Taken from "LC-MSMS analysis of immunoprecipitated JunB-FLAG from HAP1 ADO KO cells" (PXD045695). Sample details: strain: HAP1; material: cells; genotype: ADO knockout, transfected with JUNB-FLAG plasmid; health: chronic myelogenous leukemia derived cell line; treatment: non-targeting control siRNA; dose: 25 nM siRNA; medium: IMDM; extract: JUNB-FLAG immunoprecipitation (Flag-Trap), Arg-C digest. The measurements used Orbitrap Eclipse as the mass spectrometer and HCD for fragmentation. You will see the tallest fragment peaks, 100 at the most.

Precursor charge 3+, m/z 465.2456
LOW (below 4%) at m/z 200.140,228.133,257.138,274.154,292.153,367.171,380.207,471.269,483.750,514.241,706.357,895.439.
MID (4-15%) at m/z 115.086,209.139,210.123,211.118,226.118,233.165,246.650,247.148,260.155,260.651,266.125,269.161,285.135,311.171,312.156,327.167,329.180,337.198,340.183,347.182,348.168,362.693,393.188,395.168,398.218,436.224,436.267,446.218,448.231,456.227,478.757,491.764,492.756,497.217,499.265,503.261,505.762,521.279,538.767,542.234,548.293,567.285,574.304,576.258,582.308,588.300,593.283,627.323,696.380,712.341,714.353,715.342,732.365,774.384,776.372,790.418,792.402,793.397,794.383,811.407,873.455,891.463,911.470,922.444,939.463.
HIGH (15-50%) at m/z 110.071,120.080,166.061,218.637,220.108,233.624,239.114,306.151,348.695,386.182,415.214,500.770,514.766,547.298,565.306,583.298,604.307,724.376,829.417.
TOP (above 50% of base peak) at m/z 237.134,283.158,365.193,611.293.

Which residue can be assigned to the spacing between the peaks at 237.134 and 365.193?
The two peaks differ by 128.059; this matches glutamine (Q), residue mass 128.059.

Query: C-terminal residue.
Serine [S].

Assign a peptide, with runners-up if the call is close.
1. VHQVTPQTHFIS (firm)

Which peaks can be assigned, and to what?
y4 at 503.26 | y5 at 604.31 | y6 at 732.37 | y7 at 829.42 | y7++ at 415.21 | b2 at 237.13 | b3 at 365.19 | b5 at 565.31 | b5++ at 283.16 | b7 at 790.42 | b8 at 891.46 | b9++ at 514.77 | b10++ at 588.30 | y6-H2O at 714.35 | y6-NH3 at 715.34 | y7-H2O at 811.41 | b3-H2O at 347.18 | b3-NH3 at 348.17 | b5-H2O at 547.30 | b5-H2O++ at 274.15 | b8-H2O at 873.46 | b9-H2O++ at 505.76 | a2 at 209.14 | a3 at 337.20 | internal-QV-CO at 200.14 | internal-TH-CO at 211.12 | internal-PQ at 226.12 | internal-QV at 228.13 | internal-TH at 239.11 | internal-HF-CO at 257.14 | internal-HQ at 266.13 | internal-HF at 285.14 | internal-QVT-H2O at 311.17 | internal-TPQ at 327.17 | internal-QVT at 329.18 | internal-QTH at 367.17 | internal-THF at 386.18 | internal-HFI at 398.22 | internal-THFI at 499.27 | internal-QTHF at 514.24 | internal-PQTHF at 611.29 | internal-PQTHFI at 724.38 | imm. H at 110.07 | imm. F at 120.08

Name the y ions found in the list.
y4, y5, y6 and y7.

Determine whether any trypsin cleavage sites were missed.
No.

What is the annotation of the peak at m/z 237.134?
The peak at m/z 237.134 comes from b2, that is, the first 2 residues (VH), charge 1+.